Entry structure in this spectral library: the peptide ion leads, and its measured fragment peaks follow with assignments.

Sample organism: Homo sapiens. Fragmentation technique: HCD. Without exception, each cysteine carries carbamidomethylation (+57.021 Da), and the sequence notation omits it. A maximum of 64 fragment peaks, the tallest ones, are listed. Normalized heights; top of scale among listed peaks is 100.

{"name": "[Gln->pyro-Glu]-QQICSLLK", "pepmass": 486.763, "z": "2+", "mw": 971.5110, "Mz": [101.071, 102.055, 110.071, 120.080, 129.066, 129.102, 130.086, 131.117, 133.043, 133.085, 136.075, 143.117, 147.112, 157.133, 159.091, 170.059, 173.128, 175.119, 177.112, 183.112, 185.116, 185.163, 188.164, 195.076, 197.128, 199.180, 200.139, 201.123, 212.102, 213.108, 215.138, 223.070, 228.133, 231.122, 240.097, 242.185, 243.133, 245.185, 248.069, 257.138, 260.196, 274.122, 274.187, 283.174, 301.162, 308.159, 310.176, 325.186, 343.142, 353.181, 361.153, 373.280, 402.245, 433.242, 460.312, 474.237, 501.315, 569.308, 603.315, 616.339, 620.342, 673.400, 733.426, 746.422], "intensity": [21, 13, 13, 42, 62, 64, 47, 8, 26, 24, 14, 9, 78, 10, 22, 8, 10, 26, 10, 11, 69, 8, 21, 20, 16, 15, 16, 18, 32, 27, 20, 9, 11, 18, 90, 9, 42, 22, 14, 12, 49, 8, 8, 20, 9, 19, 8, 25, 33, 35, 51, 12, 10, 13, 51, 12, 8, 9, 8, 16, 100, 9, 37, 9], "annotation": ["imm. Q", "", "", "", "", "y1-H2O", "y1-NH3", "", "imm. C(cam)", "", "", "", "y1", "", "", "", "", "", "", "", "", "", "", "", "", "", "", "", "a2", "", "", "b2-NH3", "", "", "b2", "y2-H2O", "", "", "", "", "y2", "", "", "", "", "", "", "a3", "internal-ICS-H2O", "b3", "internal-ICS", "y3", "", "", "y4", "internal-ICSL", "", "", "y5-NH3", "", "y5", "", "y6", ""]}
Reliability: 0.99